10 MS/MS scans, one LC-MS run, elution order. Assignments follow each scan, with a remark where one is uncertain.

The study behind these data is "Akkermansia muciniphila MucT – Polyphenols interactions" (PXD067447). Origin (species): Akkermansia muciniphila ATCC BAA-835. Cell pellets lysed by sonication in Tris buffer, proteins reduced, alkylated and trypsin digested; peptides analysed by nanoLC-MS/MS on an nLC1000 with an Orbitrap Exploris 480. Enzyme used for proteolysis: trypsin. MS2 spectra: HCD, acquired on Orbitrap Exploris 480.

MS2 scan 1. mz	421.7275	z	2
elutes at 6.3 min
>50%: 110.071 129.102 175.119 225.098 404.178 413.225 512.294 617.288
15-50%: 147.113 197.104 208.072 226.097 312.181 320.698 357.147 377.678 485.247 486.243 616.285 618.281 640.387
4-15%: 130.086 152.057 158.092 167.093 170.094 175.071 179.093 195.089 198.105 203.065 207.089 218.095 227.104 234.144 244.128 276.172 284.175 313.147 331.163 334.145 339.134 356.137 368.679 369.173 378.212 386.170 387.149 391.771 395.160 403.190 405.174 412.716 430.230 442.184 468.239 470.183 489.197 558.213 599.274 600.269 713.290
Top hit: SDKVTHR, probability 0.99
Mods: none
Share of listed intensity explained: 32%
Cleavages seen: 6 of 6
Protein match: Peptidase S15 (Amuc_1801, B2UN08)
Protein positions: 53-59
Protein's organism: Akkermansia muciniphila
Assigned peaks:
110.07,imm(H)
158.09,y1-NH3
175.07,a2
175.12,y1
203.07,b2
312.18,y2
313.15,b3-H2O
320.70,y5(2+)
331.16,b3
378.21,y6(2+)
413.23,y3
430.23,b4
512.29,y4
640.39,y5

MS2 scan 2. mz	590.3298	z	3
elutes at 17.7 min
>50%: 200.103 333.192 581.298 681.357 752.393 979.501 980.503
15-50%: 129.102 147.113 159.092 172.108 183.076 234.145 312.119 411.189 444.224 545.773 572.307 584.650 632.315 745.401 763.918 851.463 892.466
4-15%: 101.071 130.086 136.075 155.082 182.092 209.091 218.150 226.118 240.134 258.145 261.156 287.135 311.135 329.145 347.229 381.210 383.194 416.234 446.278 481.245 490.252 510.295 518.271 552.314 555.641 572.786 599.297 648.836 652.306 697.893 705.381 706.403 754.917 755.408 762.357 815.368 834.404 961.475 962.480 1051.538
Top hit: NKDQQIQLGRDIVNK, probability 0.90
Mods: none
Share of listed intensity explained: 18%
Cleavages seen: 7 of 14
Protein match: ParB-like partition protein (Amuc_0133, B2ULT3)
Protein positions: 197-211
Protein's organism: Akkermansia muciniphila
Assigned peaks:
101.07,imm(Q)
129.10,y1-H2O
130.09,y1-NH3
147.11,y1
226.12,b2-NH3
261.16,y2
552.31,y14(3+)
584.65,parent-NH3(3+)
648.84,b11(2+)
697.89,y12-NH3(2+)
705.38,b12(2+)
706.40,y12(2+)
754.92,b13(2+)
755.41,y13-NH3(2+)
763.92,y13(2+)
Probable co-eluting peptide: QAEVAGNYLSK, charge 2, m/z 590.30; its peaks: b2 200.10, y2 234.15, b3 329.15, y3 347.23, y4 510.30, y6 681.36, y7 752.39, y8 851.46, y9 980.50, y10 1051.54

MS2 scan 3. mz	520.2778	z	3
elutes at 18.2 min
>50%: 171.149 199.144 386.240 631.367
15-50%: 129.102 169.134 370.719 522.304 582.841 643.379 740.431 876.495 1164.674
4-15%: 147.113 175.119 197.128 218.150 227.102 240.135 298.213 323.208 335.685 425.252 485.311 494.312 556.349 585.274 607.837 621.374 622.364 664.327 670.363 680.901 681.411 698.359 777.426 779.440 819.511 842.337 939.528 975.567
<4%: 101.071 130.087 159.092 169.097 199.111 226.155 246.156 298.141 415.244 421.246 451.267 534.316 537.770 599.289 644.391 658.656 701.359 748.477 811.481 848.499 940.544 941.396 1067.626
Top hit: GTWSHQAALKQFGK, probability 0.60
Assigned peaks:
101.07,imm(Q)
129.10,y1-H2O
130.09,y1-NH3
147.11,y1
159.09,imm(W)
240.14,y4(2+)
607.84,y11(2+)
Probable co-eluting peptide: VVVPPKGAAPSAVPAAK, charge 3, m/z 520.32; its peaks: b2 199.14, y2 218.15, b3 298.21, y4 386.24, y5 485.31, y6 556.35, y7 643.38, y8 740.43, b8 748.48, b9 819.51, y11 939.53, y12 1067.63, y13 1164.67

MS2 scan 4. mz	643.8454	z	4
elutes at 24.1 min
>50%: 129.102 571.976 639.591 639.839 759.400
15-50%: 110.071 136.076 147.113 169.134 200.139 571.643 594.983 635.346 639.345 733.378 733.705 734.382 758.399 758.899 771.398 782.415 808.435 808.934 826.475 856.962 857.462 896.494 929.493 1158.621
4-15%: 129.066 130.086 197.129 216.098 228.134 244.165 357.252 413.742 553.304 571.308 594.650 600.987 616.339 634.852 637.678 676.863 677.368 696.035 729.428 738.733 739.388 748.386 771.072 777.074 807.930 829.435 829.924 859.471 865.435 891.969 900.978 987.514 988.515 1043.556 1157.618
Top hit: QVMKDLAESRPSLGYAPTRDLPK, probability 0.90
Mods: none
Share of listed intensity explained: 42%
Cleavages seen: 10 of 22
Protein match: Sialate O-acetylesterase domain-containing protein (Amuc_0837, B2UQD5)
Protein positions: 246-268
Protein's organism: Akkermansia muciniphila
Assigned peaks:
129.10,y1-H2O
130.09,y1-NH3
136.08,imm(Y)
147.11,y1
200.14,a2
228.13,b2
244.17,y2
357.25,y3
413.74,y7(2+)
553.30,y15(3+)
639.35,parent-H2O(4+)
639.59,parent-NH3(4+)
639.84,parent-NH3(4+) 13C
696.04,y19(3+)
729.43,y6
738.73,y20(3+)
748.39,b14-NH3(2+)
777.07,b21(3+)
782.42,y21(3+)
826.48,y7
829.92,b15-NH3(2+)
865.44,b16-NH3(2+)
929.49,y17(2+)
1043.56,y19(2+)

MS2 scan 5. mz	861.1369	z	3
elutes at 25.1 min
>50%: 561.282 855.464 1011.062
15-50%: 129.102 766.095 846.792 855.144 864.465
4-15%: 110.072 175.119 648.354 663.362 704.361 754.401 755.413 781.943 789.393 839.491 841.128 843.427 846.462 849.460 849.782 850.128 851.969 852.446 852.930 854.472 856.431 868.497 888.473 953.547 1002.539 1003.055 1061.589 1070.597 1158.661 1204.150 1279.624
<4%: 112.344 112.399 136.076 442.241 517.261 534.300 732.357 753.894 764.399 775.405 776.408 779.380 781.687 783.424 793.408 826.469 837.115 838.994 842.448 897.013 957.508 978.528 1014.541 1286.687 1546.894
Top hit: VADRLIGEGRVEVNGKVIDTPGMR, probability 0.99
Mods: none
Share of listed intensity explained: 62%
Cleavages seen: 13 of 23
Protein match: Pseudouridine synthase (Amuc_0242, B2UMD6)
Protein positions: 30-53
Protein's organism: Akkermansia muciniphila
Assigned peaks:
175.12,y1
442.24,b4
534.30,b10(2+)
561.28,y5
648.35,b12(2+)
766.10,y21(3+)
783.42,b15(2+)
789.39,y7
854.47,b8
855.14,parent-H2O(3+)
855.46,parent-NH3(3+)
864.47,y16(2+)
888.47,y8
897.01,b17(2+)
953.55,b18(2+)
957.51,y18(2+)
1002.54,b19-NH3(2+)
1011.06,b19(2+)
1061.59,b20(2+)
1070.60,y20(2+)
1204.15,b23(2+)
1286.69,y12

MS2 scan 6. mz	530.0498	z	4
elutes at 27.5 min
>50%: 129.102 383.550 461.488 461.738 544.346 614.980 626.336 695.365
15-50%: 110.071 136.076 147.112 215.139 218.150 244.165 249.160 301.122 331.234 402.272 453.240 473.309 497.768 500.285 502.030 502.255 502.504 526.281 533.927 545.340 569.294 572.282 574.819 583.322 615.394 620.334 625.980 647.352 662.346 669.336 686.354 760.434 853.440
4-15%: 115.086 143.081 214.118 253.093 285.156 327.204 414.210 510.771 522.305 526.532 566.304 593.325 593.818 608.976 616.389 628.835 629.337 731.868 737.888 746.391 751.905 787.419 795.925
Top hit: ELGTHKPLNVNADLAAAALAK, probability 0.90
Mods: none
Share of listed intensity explained: 36%
Cleavages seen: 8 of 20
Protein match: Acetylglutamate kinase (argB, B2URE3)
Protein positions: 181-201
Protein's organism: Akkermansia muciniphila
Assigned peaks:
110.07,imm(H)
129.10,y1-H2O
147.11,y1
214.12,internal-AAA
215.14,a2
218.15,y2
285.16,internal-VNA
327.20,internal-LNV
331.23,y3
402.27,y4
473.31,y5
544.35,y6
593.33,b11-H2O(2+)
593.82,b11-NH3(2+)
615.39,y7
628.84,b12-H2O(2+)
629.34,b12-NH3(2+)
686.35,b13-H2O(2+)
695.37,b13(2+)
746.39,b7-NH3
751.91,b14(2+)
787.42,b15(2+)

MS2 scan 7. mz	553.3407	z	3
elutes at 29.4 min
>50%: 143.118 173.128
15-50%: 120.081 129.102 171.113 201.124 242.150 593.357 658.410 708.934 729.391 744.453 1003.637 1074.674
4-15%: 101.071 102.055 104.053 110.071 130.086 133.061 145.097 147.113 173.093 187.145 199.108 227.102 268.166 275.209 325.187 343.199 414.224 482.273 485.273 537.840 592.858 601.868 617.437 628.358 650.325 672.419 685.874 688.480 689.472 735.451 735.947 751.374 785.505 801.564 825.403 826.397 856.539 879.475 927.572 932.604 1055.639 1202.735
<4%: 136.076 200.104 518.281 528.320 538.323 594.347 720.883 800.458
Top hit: GIATLQAAMLATKLKK, probability 0.99
Mods: none
Share of listed intensity explained: 61%
Cleavages seen: 12 of 15
Protein match: Tetratricopeptide TPR_2 repeat protein (Amuc_1240, B2URI0)
Protein positions: 225-240
Protein's organism: Akkermansia muciniphila
Assigned peaks:
101.07,imm(Q)
104.05,imm(M)
129.10,y1-H2O
130.09,y1-NH3
143.12,a2
145.10,internal-AT-CO
147.11,y1
171.11,b2
173.09,internal-AT
200.10,internal-QA
242.15,b3
275.21,y2
325.19,b4-H2O
343.20,b4
537.84,y10(2+)
592.86,y11-H2O(2+)
593.36,y11-NH3(2+)
601.87,y11(2+)
617.44,y5
658.41,y12(2+)
688.48,y6
708.93,y13(2+)
735.45,y14-H2O(2+)
735.95,y14-NH3(2+)
744.45,y14(2+)
801.56,y7
932.60,y8
1003.64,y9
1074.67,y10
1202.74,y11
Probable co-eluting peptide: SLSDAEQAALQRLQK, charge 3, m/z 553.30; its peaks: b2 201.12, y5 672.42, y6 785.51, y7 856.54, y8 927.57, y9 1055.64

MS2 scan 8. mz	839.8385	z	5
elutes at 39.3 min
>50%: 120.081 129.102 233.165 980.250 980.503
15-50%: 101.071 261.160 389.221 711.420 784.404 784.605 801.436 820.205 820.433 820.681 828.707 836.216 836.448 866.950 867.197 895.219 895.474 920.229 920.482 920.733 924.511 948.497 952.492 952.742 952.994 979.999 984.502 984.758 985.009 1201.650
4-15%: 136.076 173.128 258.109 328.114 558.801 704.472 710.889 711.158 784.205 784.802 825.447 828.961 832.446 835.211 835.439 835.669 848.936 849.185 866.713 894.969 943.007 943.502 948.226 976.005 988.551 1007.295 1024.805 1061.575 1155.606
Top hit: FIQETLADFRESGADLPDDVKPEYAEIEAQLSLKTKK, probability 0.60
Assigned peaks:
101.07,imm(Q)
120.08,imm(F)
129.10,y1-H2O
136.08,imm(Y)
233.17,a2
261.16,b2
328.11,internal-PDD
389.22,b3
704.47,y6
801.44,y21(3+)
836.45,parent-NH3(5+)
924.51,y16(2+)
988.55,y17(2+)
1201.65,y21(2+)

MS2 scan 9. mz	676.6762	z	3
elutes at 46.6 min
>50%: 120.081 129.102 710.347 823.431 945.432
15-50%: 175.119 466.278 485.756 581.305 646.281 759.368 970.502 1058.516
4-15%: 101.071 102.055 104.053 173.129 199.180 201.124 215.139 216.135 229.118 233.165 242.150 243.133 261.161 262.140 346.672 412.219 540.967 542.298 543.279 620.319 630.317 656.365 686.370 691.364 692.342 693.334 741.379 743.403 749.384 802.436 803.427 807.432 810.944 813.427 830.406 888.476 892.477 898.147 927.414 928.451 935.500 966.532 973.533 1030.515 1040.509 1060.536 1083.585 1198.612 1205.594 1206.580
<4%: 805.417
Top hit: (-17.03)-QGFSKDLADLFLEDYKR, probability 0.99
Mods: cyclisation to pyroglutamate on the N-terminus
Share of listed intensity explained: 76%
Cleavages seen: 12 of 16
Protein match: Glutamate decarboxylase (Amuc_0372, B2UN99)
Protein positions: 425-441
Protein's organism: Akkermansia muciniphila
Assigned peaks:
101.07,imm(Q)
102.06,imm(E)
120.08,imm(F)
175.12,y1
201.12,internal-DL-CO
215.14,internal-LE-CO
216.14,internal-SK
229.12,internal-DL
233.17,internal-LF-CO
243.13,internal-LE
261.16,internal-LF
346.67,y5-H2O(2+)
412.22,y6(2+)
466.28,y3
485.76,y7(2+)
542.30,y8(2+)
581.31,y4
646.28,b6
692.34,y5-H2O
710.35,y5
749.38,y12(2+)
759.37,b7
805.42,y6-H2O
813.43,y13(2+)
823.43,y6
830.41,b8
927.41,b9-H2O
945.43,b9
970.50,y7
1030.52,a10
1040.51,b10-H2O
1058.52,b10
1083.59,y8
1198.61,y9
1205.59,b11

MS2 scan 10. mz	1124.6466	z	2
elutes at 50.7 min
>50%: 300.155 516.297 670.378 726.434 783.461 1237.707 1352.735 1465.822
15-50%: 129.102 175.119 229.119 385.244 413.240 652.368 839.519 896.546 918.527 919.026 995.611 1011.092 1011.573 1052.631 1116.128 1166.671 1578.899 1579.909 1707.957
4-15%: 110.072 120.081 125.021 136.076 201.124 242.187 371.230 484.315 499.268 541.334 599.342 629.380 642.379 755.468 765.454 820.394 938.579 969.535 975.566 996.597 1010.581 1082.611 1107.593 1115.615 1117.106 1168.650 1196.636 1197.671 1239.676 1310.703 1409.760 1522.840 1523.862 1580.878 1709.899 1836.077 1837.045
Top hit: LDALKEILDANGGVLPLPMIR, probability 0.99
Mods: none
Share of listed intensity explained: 84%
Cleavages seen: 17 of 20
Protein match: UTP--glucose-1-phosphate uridylyltransferase (Amuc_1741, B2UMK3)
Protein positions: 296-316
Protein's organism: Akkermansia muciniphila
Assigned peaks:
175.12,y1
201.12,a2
229.12,b2
242.19,internal-LK
300.16,b3
371.23,internal-LKE
385.24,a4
413.24,b4
484.32,internal-LKEI
499.27,y4-NH3
516.30,y4
541.33,b5
629.38,y5
642.38,a6
652.37,b6-H2O
670.38,b6
726.43,y6
755.47,a7
765.45,b7-H2O
783.46,b7
839.52,y7
896.55,b8
918.53,y17(2+)
919.03,y17(2+) 13C
938.58,y8
995.61,y9
1010.58,y19(2+)
1011.57,b9
1052.63,y10
1082.61,b10
1116.13,parent-NH3(2+)
1166.67,y11
1237.71,y12
1310.70,b13
1352.74,y13
1409.76,b14
1465.82,y14
1522.84,b15
1578.90,y15
1579.91,y15 13C
1707.96,y16